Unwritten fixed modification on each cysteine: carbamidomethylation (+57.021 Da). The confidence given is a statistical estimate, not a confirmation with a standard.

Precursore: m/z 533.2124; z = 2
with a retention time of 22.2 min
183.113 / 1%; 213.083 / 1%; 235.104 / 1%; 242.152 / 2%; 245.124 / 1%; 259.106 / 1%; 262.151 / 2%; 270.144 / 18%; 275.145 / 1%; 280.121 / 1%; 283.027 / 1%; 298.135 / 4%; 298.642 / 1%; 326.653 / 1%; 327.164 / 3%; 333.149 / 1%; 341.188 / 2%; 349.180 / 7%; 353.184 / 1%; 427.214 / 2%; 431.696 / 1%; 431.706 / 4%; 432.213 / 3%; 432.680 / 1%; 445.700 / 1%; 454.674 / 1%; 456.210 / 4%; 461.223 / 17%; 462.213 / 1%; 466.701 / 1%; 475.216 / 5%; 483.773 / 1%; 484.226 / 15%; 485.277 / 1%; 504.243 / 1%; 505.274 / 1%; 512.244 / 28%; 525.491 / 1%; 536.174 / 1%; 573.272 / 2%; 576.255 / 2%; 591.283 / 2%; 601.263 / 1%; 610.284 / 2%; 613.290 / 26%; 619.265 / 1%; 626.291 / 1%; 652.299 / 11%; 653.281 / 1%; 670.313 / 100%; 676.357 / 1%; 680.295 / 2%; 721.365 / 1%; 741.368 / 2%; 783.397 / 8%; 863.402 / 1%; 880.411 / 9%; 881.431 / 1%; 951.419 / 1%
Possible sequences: {"DS(ph)LGTYSSR": "almost certain, 99%"}
Modified residues: phosphorylation on S2 | Theoretical neutral mass: 1064.4176 Da | Precursor mass error: -6.9 ppm | Share of listed intensity explained: 68% | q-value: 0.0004 | From protein: 182 kDa tankyrase-1-binding protein (TNKS1BP1, Q9C0C2) | Protein positions: 871-879 | Protein's organism: Homo sapiens | Measured neutral mass: 1064.410 Da | Residues whose order the peaks leave open: D1-S2, S8-R9
Identified fragments: 245.124 [y2-NH3] | 262.151 [y2] | 283.027 [b2] | 298.135 [b3-H3PO4] | 298.642 [y5-NH3++] | 326.653 [y6-H2O++] | 349.180 [y3] | 456.210 [b5-H3PO4] | 466.701 [y8-H2O++] | 484.226 [precursor-H3PO4++] | 512.244 [y4] | 536.174 [b5-H2O] | 613.290 [y5] | 619.265 [b6-H3PO4] | 652.299 [y6-H2O] | 653.281 [y6-NH3] | 670.313 [y6] | 783.397 [y7]

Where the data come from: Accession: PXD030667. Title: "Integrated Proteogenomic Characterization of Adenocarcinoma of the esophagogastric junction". Source species: Homo sapiens. Proteolysis: trypsin. Recorded on autoflex.